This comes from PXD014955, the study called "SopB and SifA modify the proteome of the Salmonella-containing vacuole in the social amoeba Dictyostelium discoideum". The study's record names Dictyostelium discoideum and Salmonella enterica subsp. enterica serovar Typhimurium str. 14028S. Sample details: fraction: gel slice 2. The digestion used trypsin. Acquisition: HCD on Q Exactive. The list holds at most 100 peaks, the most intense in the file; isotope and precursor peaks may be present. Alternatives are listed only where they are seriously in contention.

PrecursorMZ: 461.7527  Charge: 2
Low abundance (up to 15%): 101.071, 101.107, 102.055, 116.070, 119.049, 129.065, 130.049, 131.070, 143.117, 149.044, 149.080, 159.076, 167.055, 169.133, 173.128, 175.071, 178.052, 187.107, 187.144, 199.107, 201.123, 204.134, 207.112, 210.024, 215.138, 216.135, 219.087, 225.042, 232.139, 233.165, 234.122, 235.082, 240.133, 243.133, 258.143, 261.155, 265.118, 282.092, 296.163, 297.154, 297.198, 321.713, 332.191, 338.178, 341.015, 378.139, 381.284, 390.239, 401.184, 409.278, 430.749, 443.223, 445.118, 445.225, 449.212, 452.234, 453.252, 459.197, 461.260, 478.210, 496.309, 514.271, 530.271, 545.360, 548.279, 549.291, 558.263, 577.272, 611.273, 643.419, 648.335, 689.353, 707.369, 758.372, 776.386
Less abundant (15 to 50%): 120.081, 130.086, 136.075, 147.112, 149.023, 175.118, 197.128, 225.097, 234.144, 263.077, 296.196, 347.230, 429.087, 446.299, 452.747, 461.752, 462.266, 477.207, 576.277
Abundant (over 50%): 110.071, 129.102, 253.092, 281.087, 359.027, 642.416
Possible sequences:
1. [+27.9949]-DHPVVISK | probable, 85%
Modifications: formylation on the N-terminus; Chemical formula: C41H67N11O13; Calculated monoisotopic mass: 921.4920 Da; Precursor error: -1.2 ppm; Share of listed intensity explained: 62%; Bonds covered: 7 of 7; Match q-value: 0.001; Protein: Multifunctional protein pyr1-3 (pyr1-3, P20054); Location: 1137-1144; Organism: Dictyostelium discoideum
Peak annotations: y1 at 147.112; y2 at 234.144; y3 at 347.230; y4 at 446.299; y5 at 545.360; y6 at 642.416; y6^2+ at 321.713; y7^2+ at 390.239; b2 at 281.087; b3 at 378.139; b4 at 477.207; b5 at 576.277; b6 at 689.353; b7 at 776.386; y1-H2O at 129.102; y1-NH3 at 130.086; y2-H2O at 216.135; y4-NH3^2+ at 215.138; b2-H2O at 263.077; b4-H2O at 459.197; b5-H2O at 558.263; b7-H2O at 758.372; a2 at 253.092; a4 at 449.212; a5 at 548.279; precursor-H2O^2+ at 452.747; precursor^2+ at 461.752; internal-PV-CO at 169.133; internal-IS-CO at 173.128; internal-PV at 197.128; internal-IS at 201.123; internal-PVV at 296.196; internal-PVVI at 409.278; internal-PVVIS at 496.309; imm(K) at 101.107; imm(H) at 110.071; b2 M+1 at 282.092; internal-PVV M+1 at 297.198; precursor-H2O^2+ M+1 at 453.252; b4 M+1 at 478.210; y6 M+1 at 643.419